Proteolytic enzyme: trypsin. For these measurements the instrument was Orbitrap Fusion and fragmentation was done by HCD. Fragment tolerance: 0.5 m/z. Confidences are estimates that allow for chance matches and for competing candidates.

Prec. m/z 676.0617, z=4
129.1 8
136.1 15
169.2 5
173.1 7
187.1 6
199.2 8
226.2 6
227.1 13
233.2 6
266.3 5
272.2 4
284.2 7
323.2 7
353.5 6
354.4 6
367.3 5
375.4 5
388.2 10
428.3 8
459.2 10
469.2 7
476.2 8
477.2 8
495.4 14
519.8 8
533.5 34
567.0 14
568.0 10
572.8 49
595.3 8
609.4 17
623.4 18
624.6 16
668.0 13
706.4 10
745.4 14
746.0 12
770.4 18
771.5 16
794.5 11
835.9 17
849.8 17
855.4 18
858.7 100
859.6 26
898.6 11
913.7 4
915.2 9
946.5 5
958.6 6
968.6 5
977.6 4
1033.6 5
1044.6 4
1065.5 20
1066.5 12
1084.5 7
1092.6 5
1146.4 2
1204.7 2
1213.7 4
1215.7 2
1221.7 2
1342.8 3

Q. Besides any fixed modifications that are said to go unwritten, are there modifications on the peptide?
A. Yes, as follows: oxidation on M3.

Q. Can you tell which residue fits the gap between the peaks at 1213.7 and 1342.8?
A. The separation is 129.1, consistent with glutamate (E) at residue mass 129.0.

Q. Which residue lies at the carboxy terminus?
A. Lysine, written K.

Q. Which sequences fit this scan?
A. QEM[+15.9949]AFYSLPEFEEWKSSTPNHK [0.99]

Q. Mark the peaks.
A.
y1-H2O: 129.1
Imm-Y: 136.1
y2-H2O: 266.3
y2: 284.2
b3-NH3: 388.2
b4-NH3: 459.2
b4: 476.2
y4: 495.4
b9-H2O 2+: 533.5
y14 3+: 572.8
a5: 595.3
b5: 623.4
y7: 770.4
y14-H2O 2+: 849.8
b7-H2O: 855.4
y14 2+: 858.7
y8: 898.6
y15 2+: 915.2
b8-H2O: 968.6
b17-H2O 2+: 1044.6
b9-H2O: 1065.5
b9-H2O M+1: 1066.5
y9: 1084.5
y10: 1213.7
y11: 1342.8

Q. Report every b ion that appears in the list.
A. b4 and b5.

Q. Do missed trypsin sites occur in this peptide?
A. 1, C-terminal to K15.

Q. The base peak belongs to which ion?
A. Ion: y14 2+. m/z: 858.7. Corresponds to the last 14 residues (PEFEEWKSSTPNHK), charge 2+.

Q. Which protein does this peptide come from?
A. DNA topoisomerase 2-alpha (TOP2A, P11388), residues 585 to 606.